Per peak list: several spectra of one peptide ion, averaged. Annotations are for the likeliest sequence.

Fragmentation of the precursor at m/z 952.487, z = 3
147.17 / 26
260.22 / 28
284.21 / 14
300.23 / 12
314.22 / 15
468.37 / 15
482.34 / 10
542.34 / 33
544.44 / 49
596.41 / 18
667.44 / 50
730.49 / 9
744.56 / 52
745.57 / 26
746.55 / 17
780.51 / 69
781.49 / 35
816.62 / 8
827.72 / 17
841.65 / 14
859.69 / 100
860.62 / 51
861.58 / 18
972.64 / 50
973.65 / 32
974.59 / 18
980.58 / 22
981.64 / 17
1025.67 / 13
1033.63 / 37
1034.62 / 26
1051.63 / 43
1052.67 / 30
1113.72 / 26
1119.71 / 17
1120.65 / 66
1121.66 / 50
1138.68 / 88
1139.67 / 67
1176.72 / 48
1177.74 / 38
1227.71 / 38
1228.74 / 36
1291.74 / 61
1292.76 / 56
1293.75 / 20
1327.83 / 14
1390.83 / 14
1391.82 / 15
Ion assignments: 147.17: y1 +K, 260.22: y2 +L, 544.44: y5 +GNL, 744.56: y7 +SL, 972.64: y9 +LD, 1119.71: y10 +M[Oxidation], 1176.72: y11 +G, 1291.74: y12 +D, 1390.83: y13 +V, 1227.71: y24^2, 1327.83: y26^2 +LS, 596.41: b6, 667.44: b7 +A, 780.51: b8 +L, 980.58: b10 +VT, 1051.63: b11 +A, 1138.68: b12 +S, 841.65: y8-18, 1033.63: b11-18, 1120.65: b12-18, 859.69: y16^2 or y8, 745.57: y7 M+1, 781.49: b8 M+1, 973.65: y9 M+1, 981.64: b10 M+1, 1052.67: b11 M+1, 1121.66: b12-18 M+1, 1139.67: b12 M+1, 1177.74: y11 M+1, 1292.76: y12 M+1, 1391.82: y13 M+1
Peptide call: SNLSHGALVTASPETVDGM[Oxidation]LDSLGNLLK, confident
Elemental formula: C121H203N33O44S; Matched intensity: 78%; Order not fixed by the main ion series: S1-N2, L3-S4, H5-G6, V9-T10, P13-T15, L20-D21, S22-L23, G24-L26

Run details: This sample is of Zea mays origin. The method of fragmentation was HCD. The fragment scans are low resolution (about ±0.5 m/z).